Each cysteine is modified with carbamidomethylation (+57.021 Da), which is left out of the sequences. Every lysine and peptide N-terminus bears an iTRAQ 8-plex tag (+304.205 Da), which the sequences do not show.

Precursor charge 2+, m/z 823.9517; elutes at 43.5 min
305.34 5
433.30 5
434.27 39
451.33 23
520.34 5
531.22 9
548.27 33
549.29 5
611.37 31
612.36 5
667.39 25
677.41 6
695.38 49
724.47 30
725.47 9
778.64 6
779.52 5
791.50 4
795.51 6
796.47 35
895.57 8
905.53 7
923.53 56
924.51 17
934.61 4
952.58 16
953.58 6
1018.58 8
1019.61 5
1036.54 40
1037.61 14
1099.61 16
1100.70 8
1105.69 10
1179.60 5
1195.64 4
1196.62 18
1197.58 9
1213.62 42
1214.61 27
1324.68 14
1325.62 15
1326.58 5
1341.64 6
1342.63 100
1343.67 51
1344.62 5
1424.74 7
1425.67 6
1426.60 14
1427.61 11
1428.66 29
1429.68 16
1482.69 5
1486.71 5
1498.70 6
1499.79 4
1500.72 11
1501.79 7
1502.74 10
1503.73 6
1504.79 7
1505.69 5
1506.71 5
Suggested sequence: ENFEVLCK
Estimated confidence: 0.99
Next best: none in contention
Monoisotopic mass: 1645.8959 Da
Precursor mass error: -4.3 ppm
Intensity explained: 61%
Cleavages seen: 6 of 7
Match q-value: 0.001
Observed mass: 1645.889 Da
Explained peaks: {"y(1)": 451.33, "y(2)": 611.37, "y(3)": 724.47, "y(5)": 952.58, "y(6)": 1099.61, "y(7)": 1213.62, "b(1)": 434.27, "b(2)": 548.27, "b(3)": 695.38, "b(5)": 923.53, "b(6)": 1036.54, "b(7)": 1196.62, "y(1)-H2O": 433.30, "y(5)-H2O": 934.61, "y(7)-H2O": 1195.64, "b(2)-NH3": 531.22, "b(3)-H2O": 677.41, "b(5)-H2O": 905.53, "b(6)-H2O": 1018.58, "b(7)-NH3": 1179.60, "a(2)": 520.34, "a(3)": 667.39, "a(4)": 796.47, "a(5)": 895.57, "b(2) M+1": 549.29, "y(2) M+1": 612.36, "y(3) M+1": 725.47, "b(5) M+1": 924.51, "y(5) M+1": 953.58, "b(6) M+1": 1037.61, "y(6) M+1": 1100.70, "b(7) M+1": 1197.58, "y(7) M+1": 1214.61}

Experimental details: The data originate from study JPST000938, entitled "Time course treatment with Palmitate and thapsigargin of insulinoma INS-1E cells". Derived from Rattus rattus. The sample: material: INS-1E insulinoma cells; strain: INS-1E. Proteins were cut into peptides with trypsin. Which instrument and fragmentation? LTQ Orbitrap Velos and CID. Low-resolution MS/MS; allow 0.5 m/z on fragment masses.